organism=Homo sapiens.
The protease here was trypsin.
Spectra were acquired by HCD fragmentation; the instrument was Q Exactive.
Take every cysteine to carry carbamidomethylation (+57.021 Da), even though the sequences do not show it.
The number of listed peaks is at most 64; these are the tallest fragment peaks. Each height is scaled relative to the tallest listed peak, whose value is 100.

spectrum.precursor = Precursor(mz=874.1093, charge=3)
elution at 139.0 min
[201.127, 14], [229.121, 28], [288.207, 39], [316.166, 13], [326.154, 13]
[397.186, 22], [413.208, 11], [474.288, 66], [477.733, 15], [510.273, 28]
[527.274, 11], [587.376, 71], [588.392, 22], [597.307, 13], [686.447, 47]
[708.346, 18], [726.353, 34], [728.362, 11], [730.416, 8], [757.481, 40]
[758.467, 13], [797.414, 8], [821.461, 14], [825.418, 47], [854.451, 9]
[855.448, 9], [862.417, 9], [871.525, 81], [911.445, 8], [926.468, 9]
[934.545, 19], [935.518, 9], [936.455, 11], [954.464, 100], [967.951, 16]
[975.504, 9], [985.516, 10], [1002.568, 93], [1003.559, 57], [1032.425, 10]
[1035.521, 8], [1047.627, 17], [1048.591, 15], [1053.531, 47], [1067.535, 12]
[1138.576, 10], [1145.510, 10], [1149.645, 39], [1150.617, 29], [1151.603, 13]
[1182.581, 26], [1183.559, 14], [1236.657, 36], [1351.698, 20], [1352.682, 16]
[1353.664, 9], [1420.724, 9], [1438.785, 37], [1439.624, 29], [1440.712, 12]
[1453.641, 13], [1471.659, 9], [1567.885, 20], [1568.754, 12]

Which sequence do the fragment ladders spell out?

From precursor m/z 874.1093 and charge 3+, the neutral mass comes to 2619.306 Da.

y series (read from the C-terminus; start 19.018, water plus a proton):
y2 288.207: +269.189 = a gap (could be L/I + R, in either order)
y3 474.288: +186.081 = W
y4 587.376: +113.088 = L/I
y5 686.447: +99.071 = V
y6 757.481: +71.034 = A
y7 871.525: +114.044 = N
y8 1002.568: +131.043 = M
y9 1149.645: +147.077 = F
y11 1351.698: +202.053 = a gap (could be D + S, in either order)
Last y -> MH+ (whole peptide): 1268.62 = unidentified residues

b ladder as read from the N-terminus, with a proton (1.007) as the base:
b(n) 326.154: +325.147 = unidentified residues
b(n) 397.186: +71.032 = A
b(n) 510.273: +113.087 = L/I
b(n) 597.307: +87.034 = S
b(n) 726.353: +129.046 = E
b(n) 825.418: +99.065 = V
b(n) 954.464: +129.046 = E
b(n) 1053.531: +99.067 = V
b(n) 1182.581: +129.050 = E
b(n) 1471.659: +289.078 = a gap (could be C(+57.02) + E, in either order)

Between the cleavages of b 1182.581 and y 1351.698, by the precursor mass: 87.04 = S

Partial sequence: <325.147>ALSEVEVES<202.053>FMNAVLW<269.189>. Read L as L or I.

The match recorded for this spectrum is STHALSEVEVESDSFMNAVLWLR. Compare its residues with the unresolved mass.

Gap 325.147 -> STH (325.139)
Gap 202.053 -> DS (202.059)
Gap 269.189 -> LR (269.185)
Whole peptide: calculated 2619.264 Da, measured 2619.306.

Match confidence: high, 99%
Peak annotations: [(201.13, "internal LS"), (229.12, "internal EV"), (288.21, "y2"), (326.15, "b3"), (397.19, "b4"), (413.21, "b8++"), (474.29, "y3"), (477.73, "b9++"), (510.27, "b5"), (527.27, "b10++"), (587.38, "y4"), (597.31, "b6"), (686.45, "y5"), (708.35, "b7-H2O"), (726.35, "b7"), (757.48, "y6"), (825.42, "b8"), (871.53, "y7"), (926.47, "a9"), (936.46, "b9-H2O"), (954.46, "b9"), (967.95, "b18++"), (1002.57, "y8"), (1035.52, "b10-H2O"), (1053.53, "b10"), (1149.65, "y9"), (1182.58, "b11"), (1236.66, "y10"), (1351.70, "y11"), (1420.72, "y12-H2O"), (1453.64, "b14-H2O"), (1471.66, "b14")]